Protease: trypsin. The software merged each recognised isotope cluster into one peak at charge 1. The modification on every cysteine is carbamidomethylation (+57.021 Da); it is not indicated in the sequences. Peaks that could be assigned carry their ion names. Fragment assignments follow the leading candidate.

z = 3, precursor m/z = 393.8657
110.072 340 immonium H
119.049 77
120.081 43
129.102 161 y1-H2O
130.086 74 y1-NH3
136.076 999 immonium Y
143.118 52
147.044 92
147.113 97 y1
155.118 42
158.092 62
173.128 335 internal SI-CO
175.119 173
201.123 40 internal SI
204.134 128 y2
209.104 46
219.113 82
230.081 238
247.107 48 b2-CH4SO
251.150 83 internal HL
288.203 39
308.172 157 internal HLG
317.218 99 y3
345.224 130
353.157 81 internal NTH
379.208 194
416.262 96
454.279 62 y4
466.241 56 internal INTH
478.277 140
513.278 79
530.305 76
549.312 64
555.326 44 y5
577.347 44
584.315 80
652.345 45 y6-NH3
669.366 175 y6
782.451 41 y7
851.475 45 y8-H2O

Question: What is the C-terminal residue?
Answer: K = lysine.

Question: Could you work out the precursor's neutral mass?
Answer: Mass (neutral) 1178.575 Da, computed as (m/z − 1.00728) × 3.

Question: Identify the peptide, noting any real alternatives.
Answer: YM(+15.99)SINTHLGK
Probability: 99%

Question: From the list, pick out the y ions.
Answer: y1, y2, y3, y4, y5, y6 and y7.

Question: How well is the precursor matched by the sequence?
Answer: The theoretical m/z is 393.8657, which gives an error of -0.1 ppm.